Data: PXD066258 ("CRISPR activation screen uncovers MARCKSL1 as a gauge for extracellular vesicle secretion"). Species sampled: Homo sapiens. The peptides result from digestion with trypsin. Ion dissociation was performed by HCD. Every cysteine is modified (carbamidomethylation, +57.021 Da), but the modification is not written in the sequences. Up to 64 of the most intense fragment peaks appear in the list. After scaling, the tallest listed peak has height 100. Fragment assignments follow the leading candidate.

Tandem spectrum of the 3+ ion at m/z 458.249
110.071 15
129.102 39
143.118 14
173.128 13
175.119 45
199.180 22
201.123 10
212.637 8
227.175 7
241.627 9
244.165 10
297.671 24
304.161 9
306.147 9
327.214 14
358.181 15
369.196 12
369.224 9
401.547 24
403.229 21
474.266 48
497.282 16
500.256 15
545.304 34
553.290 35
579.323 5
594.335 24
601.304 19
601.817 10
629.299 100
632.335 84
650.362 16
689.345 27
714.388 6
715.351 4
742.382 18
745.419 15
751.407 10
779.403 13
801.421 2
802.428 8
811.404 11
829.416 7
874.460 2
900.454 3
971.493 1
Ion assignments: 175.119 = y1+, 212.637 = b4++, 297.671 = y6++, 327.214 = b3+, 369.224 = y3+, 497.282 = y5+, 594.335 = y6+, 650.362 = b6+, 751.407 = a7+, 779.403 = b7+
Peptide call: RGIPPEEPGAPPR
Est. probability: 99%
Lower-ranked matches: n/a
Calculated mass: 1371.7259 Da
Matched intensity: 21%
Bonds covered: 7 of 12
Protein: Protein PRRC2A (PRRC2A, P48634)
Protein positions: 935-947
Taxon: Homo sapiens
Residues the ladder does not order: R1-I3, P5-E6, G9-A10